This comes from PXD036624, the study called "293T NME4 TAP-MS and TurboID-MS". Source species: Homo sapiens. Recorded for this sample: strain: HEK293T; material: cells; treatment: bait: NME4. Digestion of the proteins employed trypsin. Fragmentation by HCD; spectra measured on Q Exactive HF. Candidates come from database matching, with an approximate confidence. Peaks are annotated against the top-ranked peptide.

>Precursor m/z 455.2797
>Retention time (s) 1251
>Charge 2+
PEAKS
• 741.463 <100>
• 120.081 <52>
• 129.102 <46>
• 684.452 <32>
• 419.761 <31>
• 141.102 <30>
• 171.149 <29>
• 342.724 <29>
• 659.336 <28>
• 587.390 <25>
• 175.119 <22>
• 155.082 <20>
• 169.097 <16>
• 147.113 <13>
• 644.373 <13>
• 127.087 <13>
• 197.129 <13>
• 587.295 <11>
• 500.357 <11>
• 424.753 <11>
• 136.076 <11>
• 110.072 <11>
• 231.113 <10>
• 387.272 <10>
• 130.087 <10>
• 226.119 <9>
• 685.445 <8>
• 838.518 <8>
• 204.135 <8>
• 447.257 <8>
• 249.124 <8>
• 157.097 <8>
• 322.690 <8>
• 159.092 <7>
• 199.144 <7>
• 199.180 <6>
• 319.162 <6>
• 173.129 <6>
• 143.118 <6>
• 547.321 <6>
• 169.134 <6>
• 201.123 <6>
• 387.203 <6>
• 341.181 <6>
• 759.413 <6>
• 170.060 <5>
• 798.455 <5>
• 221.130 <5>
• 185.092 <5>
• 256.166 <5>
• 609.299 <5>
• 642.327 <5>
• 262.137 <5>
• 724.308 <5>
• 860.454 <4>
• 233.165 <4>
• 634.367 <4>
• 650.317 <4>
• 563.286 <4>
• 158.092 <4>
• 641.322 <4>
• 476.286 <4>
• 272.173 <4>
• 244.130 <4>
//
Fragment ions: y1 175.12, y3 387.27, y4 500.36, y5 587.39, y6^2 342.72, y7 741.46, y8 838.52, y8^2 419.76, b2 169.10, b3 226.12, y1-NH3 158.09, a2 141.10
Likeliest peptide: APGPSLLVR
Probability correct: 0.99
Formula: C41H72N12O11; Calculated mass: 908.5444 Da; Bonds covered: 7 of 8; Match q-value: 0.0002; Organism: Homo sapiens; Measured neutral mass: 908.545 Da